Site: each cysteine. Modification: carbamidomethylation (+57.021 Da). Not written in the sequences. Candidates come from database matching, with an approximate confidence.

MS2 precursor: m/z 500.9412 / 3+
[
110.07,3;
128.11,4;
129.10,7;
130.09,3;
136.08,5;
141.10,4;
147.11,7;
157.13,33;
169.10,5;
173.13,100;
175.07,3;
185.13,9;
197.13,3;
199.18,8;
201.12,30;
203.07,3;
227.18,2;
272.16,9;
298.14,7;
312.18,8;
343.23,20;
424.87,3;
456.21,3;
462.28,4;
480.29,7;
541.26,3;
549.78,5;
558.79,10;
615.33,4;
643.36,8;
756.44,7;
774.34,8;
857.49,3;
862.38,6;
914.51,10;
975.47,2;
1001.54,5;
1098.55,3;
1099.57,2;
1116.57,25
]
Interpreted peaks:
110.07  H immonium
129.10  y1-H2O
130.09  y1-NH3
136.08  Y immonium
147.11  y1
157.13  int AL-CO
173.13  a2
175.07  int N[+0.9840]S-CO
185.13  int AL
197.13  int PV
201.12  b2
203.07  int N[+0.9840]S
272.16  b3
343.23  y3
462.28  y4-H2O
480.29  y4
549.78  y10-H2O++
558.79  y10++
615.33  y11++
643.36  y5
756.44  y6
857.49  y7
914.51  y8
1001.54  y9
1098.55  y10-H2O
1099.57  y10-H2O M+1
1116.57  y10
Likeliest peptide: TVALN[+0.9840]SGTLYHPVK (99%)
Modifications: deamidation on N5
Molecular formula: C68H109N17O21
Precursor error: +2.2 ppm
Share of listed intensity explained: 83%
Cleavages seen: 11 of 13
Organism: Photorhabdus laumondii
Precursor neutral mass: 1499.802 Da
Order not fixed by the main ion series: T1-V2, P12-V13

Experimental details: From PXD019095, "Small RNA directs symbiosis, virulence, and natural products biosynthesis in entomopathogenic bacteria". Origin (species): Photorhabdus laumondii. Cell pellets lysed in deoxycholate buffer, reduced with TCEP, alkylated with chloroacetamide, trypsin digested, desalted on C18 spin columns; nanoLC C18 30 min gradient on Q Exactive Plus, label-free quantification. Digestion was done with trypsin.